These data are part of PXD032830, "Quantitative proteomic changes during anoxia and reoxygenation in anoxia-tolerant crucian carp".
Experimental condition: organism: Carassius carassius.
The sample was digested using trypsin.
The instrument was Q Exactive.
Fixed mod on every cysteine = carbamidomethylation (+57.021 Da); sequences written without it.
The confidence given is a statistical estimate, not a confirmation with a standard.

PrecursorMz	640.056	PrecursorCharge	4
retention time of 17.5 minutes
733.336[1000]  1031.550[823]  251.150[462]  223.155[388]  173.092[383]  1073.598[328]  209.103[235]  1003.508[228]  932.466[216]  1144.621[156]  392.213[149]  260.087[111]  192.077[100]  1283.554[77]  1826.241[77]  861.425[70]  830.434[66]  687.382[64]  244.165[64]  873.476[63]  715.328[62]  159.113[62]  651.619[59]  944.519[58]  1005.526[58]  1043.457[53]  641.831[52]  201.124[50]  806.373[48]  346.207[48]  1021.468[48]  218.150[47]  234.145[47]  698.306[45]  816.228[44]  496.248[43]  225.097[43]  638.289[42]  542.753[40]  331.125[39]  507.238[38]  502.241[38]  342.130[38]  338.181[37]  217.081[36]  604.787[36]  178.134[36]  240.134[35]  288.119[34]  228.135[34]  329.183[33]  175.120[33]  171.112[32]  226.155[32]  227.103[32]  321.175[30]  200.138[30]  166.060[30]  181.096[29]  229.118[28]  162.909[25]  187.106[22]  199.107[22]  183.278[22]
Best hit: TAVEASHGGVSEASGDVAAKPEDASSK (confidence 0.90)
Modified residues: none; Theoretical neutral mass: 2556.1940 Da; Intensity explained: 37%
Ion assignments: b2+ (173.092), y2+ (234.145), a3+ (244.165), internal-SGD (260.087), internal-EAS (288.119), y3+ (321.175), internal-ASGD (331.125), internal-PED (342.130), y4+ (392.213), y5+ (507.238), y7-H2O+ (715.328), y7+ (733.336), y8+ (861.425), y9+ (932.466), y10+ (1003.508)